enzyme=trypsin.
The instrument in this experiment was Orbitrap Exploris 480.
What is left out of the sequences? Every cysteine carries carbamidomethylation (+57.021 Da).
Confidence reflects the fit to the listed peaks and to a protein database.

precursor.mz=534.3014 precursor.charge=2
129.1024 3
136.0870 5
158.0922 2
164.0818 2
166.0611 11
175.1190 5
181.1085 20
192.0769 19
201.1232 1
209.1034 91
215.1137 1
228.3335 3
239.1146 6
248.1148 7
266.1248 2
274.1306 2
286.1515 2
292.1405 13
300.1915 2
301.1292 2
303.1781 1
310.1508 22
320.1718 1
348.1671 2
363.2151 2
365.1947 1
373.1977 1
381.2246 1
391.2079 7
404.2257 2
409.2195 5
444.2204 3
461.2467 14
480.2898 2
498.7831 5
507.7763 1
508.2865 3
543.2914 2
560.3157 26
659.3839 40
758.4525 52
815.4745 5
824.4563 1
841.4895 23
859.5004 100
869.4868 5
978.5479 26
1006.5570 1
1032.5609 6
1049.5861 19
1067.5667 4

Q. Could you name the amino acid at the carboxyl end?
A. Arginine, written R.

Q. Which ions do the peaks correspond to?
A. y1-NH3 (158.0922), y1 (175.1190), a2 (181.1085), int TV (201.1232), b2 (209.1034), y2-NH3 (215.1137), int HT (239.1146), y3-NH3 (286.1515), b3-H2O (292.1405), int TVV (300.1915), y3 (303.1781), b3 (310.1508), a4 (381.2246), b4-H2O (391.2079), y4 (404.2257), b4 (409.2195), y5-NH3 (444.2204), y5 (461.2467), a5 (480.2898), y10++ (498.7831), b5 (508.2865), y6-NH3 (543.2914), y6 (560.3157), y7 (659.3839), y8 (758.4525), y9-H2O (841.4895), y9 (859.5004), y10-H2O (978.5479)

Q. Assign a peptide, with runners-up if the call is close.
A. AHTVVVGTAGR [99%]